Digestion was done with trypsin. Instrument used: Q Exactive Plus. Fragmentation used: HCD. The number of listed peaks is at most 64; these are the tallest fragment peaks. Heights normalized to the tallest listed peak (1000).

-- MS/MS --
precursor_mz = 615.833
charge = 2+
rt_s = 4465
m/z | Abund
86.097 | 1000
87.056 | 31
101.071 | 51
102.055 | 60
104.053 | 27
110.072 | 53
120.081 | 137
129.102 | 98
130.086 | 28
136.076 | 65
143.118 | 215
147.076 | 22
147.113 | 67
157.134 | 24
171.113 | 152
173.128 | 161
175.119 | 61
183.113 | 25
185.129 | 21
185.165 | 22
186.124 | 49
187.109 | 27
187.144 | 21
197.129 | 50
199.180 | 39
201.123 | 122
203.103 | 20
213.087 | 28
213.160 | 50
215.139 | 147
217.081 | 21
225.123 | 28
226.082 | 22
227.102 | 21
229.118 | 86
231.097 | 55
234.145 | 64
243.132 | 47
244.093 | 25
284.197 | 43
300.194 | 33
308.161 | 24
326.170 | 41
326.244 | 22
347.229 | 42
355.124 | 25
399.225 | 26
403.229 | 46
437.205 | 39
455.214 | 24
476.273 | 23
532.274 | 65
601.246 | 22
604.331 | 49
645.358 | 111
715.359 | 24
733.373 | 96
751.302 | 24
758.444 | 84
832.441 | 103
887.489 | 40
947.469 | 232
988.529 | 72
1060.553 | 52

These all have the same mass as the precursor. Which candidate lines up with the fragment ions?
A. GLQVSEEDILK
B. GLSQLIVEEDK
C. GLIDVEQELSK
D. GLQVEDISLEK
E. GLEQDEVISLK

C, which is GLIDVEQELSK.

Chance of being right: 0.99
Explained peaks: 147.11 (y1) | 234.15 (y2) | 347.23 (y3) | 476.27 (y4) | 604.33 (y5) | 733.37 (y6) | 832.44 (y7) | 947.47 (y8) | 1060.55 (y9) | 171.11 (b2) | 284.20 (b3) | 399.23 (b4) | 129.10 (y1-H2O) | 130.09 (y1-NH3) | 715.36 (y6-H2O) | 143.12 (a2) | 173.13 (internal LS-CO) | 183.11 (internal LS-H2O) | 201.12 (internal LS) | 215.14 (internal EL-CO) | 225.12 (internal EL-H2O) | 229.12 (internal ID) | 243.13 (internal EL) | 86.10 (L/I immonium) | 101.07 (Q immonium) | 102.06 (E immonium)